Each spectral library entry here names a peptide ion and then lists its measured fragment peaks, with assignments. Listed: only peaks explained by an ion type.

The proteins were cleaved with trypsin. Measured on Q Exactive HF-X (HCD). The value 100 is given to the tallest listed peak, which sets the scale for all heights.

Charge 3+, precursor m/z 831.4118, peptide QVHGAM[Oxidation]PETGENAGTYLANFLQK
| 130.088 | 19 | (y1-NH3)
| 136.077 | 43 | (Y immonium)
| 147.115 | 41 | (y1)
| 216.100 | 19 | (int(EN-CO))
| 226.085 | 29 | (int(EN-H2O))
| 227.107 | 19 | (int(PE))
| 244.095 | 59 | (int(EN))
| 258.148 | 22 | (y2-NH3)
| 275.174 | 31 | (y2)
| 388.261 | 27 | (y3)
| 535.332 | 23 | (y4)
| 623.272 | 39 | (b6-NH3)
| 634.278 | 22 | (b12^2+)
| 640.294 | 68 | (b6)
| 649.376 | 45 | (y5)
| 660.788 | 19 | (b13-H2O^2+)
| 661.280 | 34 | (b13-NH3^2+)
| 669.799 | 37 | (b13^2+)
| 720.413 | 100 | (y6)
| 739.827 | 19 | (b15-H2O^2+)
| 740.320 | 22 | (b15-NH3^2+)
| 833.502 | 94 | (y7)
| 866.391 | 19 | (b8)
| 996.564 | 67 | (y8)
| 1097.612 | 29 | (y9)
| 1154.641 | 78 | (y10)
| 1225.676 | 19 | (y11)
Chance of being right: 99%

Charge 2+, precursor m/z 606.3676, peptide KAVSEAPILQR
| 101.109 | 12 | (a1)
| 143.120 | 9 | (int(AV-CO))
| 171.115 | 9 | (int(AV))
| 175.121 | 22 | (y1)
| 182.131 | 11 | (b2-H2O)
| 183.115 | 12 | (b2-NH3)
| 200.142 | 26 | (b2)
| 201.089 | 10 | (int(EA))
| 271.217 | 8 | (a3)
| 281.201 | 21 | (b3-H2O)
| 299.212 | 30 | (b3)
| 515.289 | 10 | (b5)
| 586.327 | 17 | (b6)
| 597.366 | 12 | (prec-H2O^2+)
| 597.858 | 20 | (prec-NH3^2+)
| 626.407 | 60 | (y5)
| 697.444 | 48 | (y6)
| 826.490 | 27 | (y7)
| 913.521 | 100 | (y8)
| 1012.591 | 76 | (y9)
| 1083.629 | 58 | (y10)
Chance of being right: 99%

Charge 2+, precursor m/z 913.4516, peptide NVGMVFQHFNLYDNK
| 120.082 | 15 | (F immonium)
| 129.104 | 45 | (y1-H2O)
| 130.088 | 17 | (y1-NH3)
| 136.077 | 24 | (Y immonium)
| 147.115 | 25 | (y1)
| 186.126 | 100 | (a2)
| 214.121 | 77 | (b2)
| 244.133 | 15 | (y2-NH3)
| 261.159 | 79 | (y2)
| 271.143 | 83 | (b3)
| 288.142 | 16 | (int(VGM))
| 376.187 | 39 | (y3)
| 402.185 | 45 | (b4)
| 501.257 | 16 | (b5)
| 539.252 | 33 | (y4)
| 652.336 | 15 | (y5)
| 712.863 | 14 | (y11^2+)
| 766.383 | 27 | (y6)
| 806.892 | 41 | (y13^2+)
| 904.938 | 18 | (prec-NH3^2+)
| 1050.512 | 43 | (y8)
| 1174.565 | 16 | (b10)
| 1178.576 | 14 | (y9)
| 1287.642 | 18 | (b11)
| 1325.643 | 49 | (y10)
| 1424.722 | 22 | (y11)
| 1565.751 | 16 | (b13)
| 1612.781 | 23 | (y13)
Chance of being right: 99%

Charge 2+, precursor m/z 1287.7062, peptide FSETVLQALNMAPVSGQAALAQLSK
| 234.148 | 8 | (y2)
| 313.193 | 6 | (int(LQA))
| 347.233 | 13 | (y3)
| 447.193 | 11 | (b4-H2O)
| 465.199 | 5 | (b4)
| 475.295 | 14 | (y4)
| 536.279 | 7 | (a5)
| 546.258 | 16 | (b5-H2O)
| 546.333 | 24 | (y5)
| 564.272 | 13 | (b5)
| 659.416 | 13 | (y6)
| 677.356 | 9 | (b6)
| 787.409 | 6 | (b7-H2O)
| 801.495 | 11 | (y8)
| 805.421 | 9 | (b7)
| 858.446 | 10 | (b8-H2O)
| 876.455 | 17 | (b8)
| 971.529 | 7 | (b9-H2O)
| 986.576 | 11 | (y10)
| 989.544 | 8 | (b9)
| 1073.611 | 20 | (y11)
| 1234.626 | 17 | (b11)
| 1269.732 | 100 | (y13)
| 1305.667 | 6 | (b12)
| 1340.772 | 48 | (y14)
| 1471.810 | 17 | (y15)
| 1585.858 | 26 | (y16)
| 1698.936 | 13 | (y17)
| 1769.985 | 12 | (y18)
Chance of being right: 99%